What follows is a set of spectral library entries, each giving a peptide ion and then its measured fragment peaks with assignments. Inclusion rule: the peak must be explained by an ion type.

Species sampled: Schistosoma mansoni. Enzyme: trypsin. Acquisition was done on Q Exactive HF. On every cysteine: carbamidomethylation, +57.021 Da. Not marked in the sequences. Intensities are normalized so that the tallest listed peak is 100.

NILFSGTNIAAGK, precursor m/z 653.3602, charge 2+
120.081, 6% = immonium F
129.102, 3% = y1-H2O
147.113, 2% = y1
200.139, 100% = a2
204.134, 7% = y2
228.133, 47% = b2
275.170, 7% = y3
313.223, 2% = a3
323.207, 2% = b3-H2O
324.191, 2% = b3-NH3
341.217, 19% = b3
346.207, 15% = y4
360.150, 2% = int(SGTN)
459.292, 5% = y5
573.334, 4% = y6
615.309, 3% = b6-NH3
674.381, 3% = y7
731.401, 13% = y8
733.384, 2% = b7
818.435, 40% = y9
947.490, 4% = y10-H2O
965.503, 46% = y10
1060.576, 2% = y11-H2O
1078.585, 33% = y11
P(correct): 99%

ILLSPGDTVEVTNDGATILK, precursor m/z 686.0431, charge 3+
147.112, 26% = y1
173.128, 72% = int(LS-CO)
199.180, 95% = a2
201.123, 66% = int(LS)
227.175, 77% = b2
229.117, 12% = int(VE)
260.197, 27% = y2
270.108, 41% = int(PGD)
373.279, 11% = y3
470.225, 9% = int(PGDTV)
474.328, 15% = y4
599.267, 28% = int(PGDTVE)
602.388, 59% = y6
696.394, 10% = b7
717.414, 31% = y7
779.431, 12% = b8-H2O
797.441, 11% = b8
831.454, 81% = y8
932.502, 100% = y9
1025.549, 13% = b10
1031.572, 31% = y10
1160.616, 68% = y11
P(correct): 99%